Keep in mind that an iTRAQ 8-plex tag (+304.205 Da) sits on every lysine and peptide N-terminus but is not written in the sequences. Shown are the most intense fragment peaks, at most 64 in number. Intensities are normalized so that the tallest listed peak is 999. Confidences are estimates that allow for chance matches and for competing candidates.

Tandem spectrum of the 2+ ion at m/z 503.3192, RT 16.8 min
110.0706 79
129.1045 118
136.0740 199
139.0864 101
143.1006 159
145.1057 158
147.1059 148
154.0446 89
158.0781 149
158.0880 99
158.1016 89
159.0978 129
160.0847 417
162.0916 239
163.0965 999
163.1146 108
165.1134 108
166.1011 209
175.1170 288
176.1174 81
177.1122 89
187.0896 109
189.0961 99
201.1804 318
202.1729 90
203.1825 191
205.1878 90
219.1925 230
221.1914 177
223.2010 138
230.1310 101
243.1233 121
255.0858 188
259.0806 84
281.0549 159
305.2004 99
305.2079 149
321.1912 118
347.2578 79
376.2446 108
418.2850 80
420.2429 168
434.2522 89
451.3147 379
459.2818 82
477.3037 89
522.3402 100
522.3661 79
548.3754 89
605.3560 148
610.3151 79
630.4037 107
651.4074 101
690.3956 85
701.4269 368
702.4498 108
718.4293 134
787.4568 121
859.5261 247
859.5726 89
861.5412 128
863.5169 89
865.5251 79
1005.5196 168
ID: ATAGIIR
Reliability: 0.90
Theoretical neutral mass: 1004.6285 Da
Precursor error: -4.7 ppm
Matched intensity: 10%
Bonds covered: 5 of 6
Protein match: Molybdopterin adenylyltransferase (TEU_09180, A0A097QVI5)
Residues: 127-133
Precursor neutral mass: 1004.624 Da
Peak identities:
175.1170	y1+
376.2446	b1+
459.2818	b2-H2O+
477.3037	b2+
605.3560	b4+
630.4037	y6+
718.4293	b5+

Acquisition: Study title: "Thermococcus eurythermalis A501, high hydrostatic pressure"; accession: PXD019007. Sample origin: Thermococcus eurythermalis. Experimental condition: strain: A501; material: cells; medium: Thermococcales rich medium; genome: CP008887-CP008888. Digestion was done with trypsin. The spectra were recorded on TripleTOF 5600.